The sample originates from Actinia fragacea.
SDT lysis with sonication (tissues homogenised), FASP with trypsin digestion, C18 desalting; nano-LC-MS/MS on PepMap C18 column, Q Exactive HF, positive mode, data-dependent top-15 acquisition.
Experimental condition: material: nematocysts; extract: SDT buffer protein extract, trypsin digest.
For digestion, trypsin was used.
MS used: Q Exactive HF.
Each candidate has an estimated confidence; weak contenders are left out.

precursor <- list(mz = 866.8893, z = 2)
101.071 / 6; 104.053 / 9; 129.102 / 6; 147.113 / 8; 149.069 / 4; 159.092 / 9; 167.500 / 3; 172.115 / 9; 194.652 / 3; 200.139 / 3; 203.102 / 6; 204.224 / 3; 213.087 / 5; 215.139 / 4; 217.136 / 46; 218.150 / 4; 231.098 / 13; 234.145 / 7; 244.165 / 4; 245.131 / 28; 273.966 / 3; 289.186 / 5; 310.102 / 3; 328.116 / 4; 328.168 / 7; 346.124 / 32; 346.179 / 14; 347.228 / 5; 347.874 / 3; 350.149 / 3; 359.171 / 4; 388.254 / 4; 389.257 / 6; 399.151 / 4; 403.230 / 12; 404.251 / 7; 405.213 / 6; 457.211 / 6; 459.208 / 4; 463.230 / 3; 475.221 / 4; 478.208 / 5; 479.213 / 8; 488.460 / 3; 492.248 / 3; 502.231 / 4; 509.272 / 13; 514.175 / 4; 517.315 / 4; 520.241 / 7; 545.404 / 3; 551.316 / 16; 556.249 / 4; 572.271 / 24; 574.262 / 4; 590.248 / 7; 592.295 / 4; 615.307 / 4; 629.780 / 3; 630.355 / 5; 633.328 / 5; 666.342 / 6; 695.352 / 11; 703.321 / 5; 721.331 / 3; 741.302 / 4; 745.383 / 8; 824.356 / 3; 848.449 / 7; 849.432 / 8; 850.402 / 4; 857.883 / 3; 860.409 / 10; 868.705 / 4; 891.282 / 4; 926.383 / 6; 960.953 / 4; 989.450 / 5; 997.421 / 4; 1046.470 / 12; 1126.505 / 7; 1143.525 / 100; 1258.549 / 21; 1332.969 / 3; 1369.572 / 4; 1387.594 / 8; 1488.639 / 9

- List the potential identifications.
  MLTEDPGEDDQVNAAK, 0.99

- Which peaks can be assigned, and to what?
  147.113 y1
218.150 y2
289.186 y3
403.230 y4
630.355 y6
745.383 y7
860.409 y8
989.450 y9
1046.470 y10
1143.525 y11
572.271 y11²⁺
1258.549 y12
629.780 y12²⁺
1387.594 y13
1488.639 y14
245.131 b2
346.179 b3
475.221 b4
590.248 b5
129.102 y1-H2O
200.139 y2-H2O
1126.505 y11-NH3
1369.572 y13-H2O
328.168 b3-H2O
457.211 b4-H2O
217.136 a2
857.883 p-H2O²⁺
203.102 TE-CO internal
213.087 DP internal
215.139 LT internal
231.098 TE internal
328.116 TED-H2O internal
346.124 TED internal
399.151 EDPG internal
459.208 LTED internal
514.175 PGEDD internal
101.071 imm. Q
104.053 imm. M

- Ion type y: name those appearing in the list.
  y1, y2, y3, y4, y6, y7, y8, y9, y10, y11, y12, y13 and y14.

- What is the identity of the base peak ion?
  m/z 1143.525 is y11: the last 11 residues (PGEDDQVNAAK), charge 1+.

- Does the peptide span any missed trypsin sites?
  No missed sites.

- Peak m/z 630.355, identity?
  m/z 630.355 is due to y6, that is, the last 6 residues (QVNAAK), charge 1+.